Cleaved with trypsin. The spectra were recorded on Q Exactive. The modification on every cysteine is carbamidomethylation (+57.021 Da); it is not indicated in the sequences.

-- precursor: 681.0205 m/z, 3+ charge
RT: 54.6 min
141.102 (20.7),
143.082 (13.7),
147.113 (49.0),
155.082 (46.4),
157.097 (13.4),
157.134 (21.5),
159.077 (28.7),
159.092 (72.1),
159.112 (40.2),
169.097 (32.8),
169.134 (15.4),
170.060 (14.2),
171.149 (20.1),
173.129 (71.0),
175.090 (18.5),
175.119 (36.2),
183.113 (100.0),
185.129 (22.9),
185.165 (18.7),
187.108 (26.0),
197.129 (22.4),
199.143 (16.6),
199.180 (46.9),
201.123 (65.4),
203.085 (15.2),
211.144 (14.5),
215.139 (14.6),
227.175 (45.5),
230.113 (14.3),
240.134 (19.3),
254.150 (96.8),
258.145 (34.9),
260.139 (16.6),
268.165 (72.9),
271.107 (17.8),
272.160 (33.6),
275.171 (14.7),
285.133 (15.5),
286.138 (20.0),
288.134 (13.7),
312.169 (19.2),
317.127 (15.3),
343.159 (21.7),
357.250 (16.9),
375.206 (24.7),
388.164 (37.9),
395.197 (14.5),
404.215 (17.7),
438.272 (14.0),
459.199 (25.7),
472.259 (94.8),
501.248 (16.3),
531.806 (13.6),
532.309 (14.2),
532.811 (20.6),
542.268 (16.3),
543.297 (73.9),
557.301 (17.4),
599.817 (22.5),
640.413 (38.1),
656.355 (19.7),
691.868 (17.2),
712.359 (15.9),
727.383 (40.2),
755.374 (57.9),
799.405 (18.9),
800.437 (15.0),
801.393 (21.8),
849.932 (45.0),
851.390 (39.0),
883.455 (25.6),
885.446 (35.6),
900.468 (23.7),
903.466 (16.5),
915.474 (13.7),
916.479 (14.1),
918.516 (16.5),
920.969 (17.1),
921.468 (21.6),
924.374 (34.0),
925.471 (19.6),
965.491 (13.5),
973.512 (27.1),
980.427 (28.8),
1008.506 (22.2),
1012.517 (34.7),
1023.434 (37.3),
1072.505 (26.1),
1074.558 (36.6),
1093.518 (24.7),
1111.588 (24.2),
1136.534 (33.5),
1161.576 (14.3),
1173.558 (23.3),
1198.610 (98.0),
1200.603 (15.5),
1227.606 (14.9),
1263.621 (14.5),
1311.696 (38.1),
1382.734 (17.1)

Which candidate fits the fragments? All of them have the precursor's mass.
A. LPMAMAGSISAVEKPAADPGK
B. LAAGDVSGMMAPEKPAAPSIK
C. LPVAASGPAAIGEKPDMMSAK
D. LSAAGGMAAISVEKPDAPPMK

Best fit: D

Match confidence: almost certain
Peak assignments:
147.113  y1
173.129  a2
183.113  b2-18
201.123  b2
230.113  SAA internal
254.150  b3-18
272.160  b3
317.127  AGGM internal
375.206  y3
472.259  y4
543.297  y5
599.817  y11^2
656.355  y12^2
691.868  y13^2
727.383  y14^2
755.374  y7
849.932  y17^2
885.446  y18^2
920.969  y19^2
921.468  y19^2 13C
1012.517  y9
1111.588  y10
1198.610  y11
1311.696  y12
1382.734  y13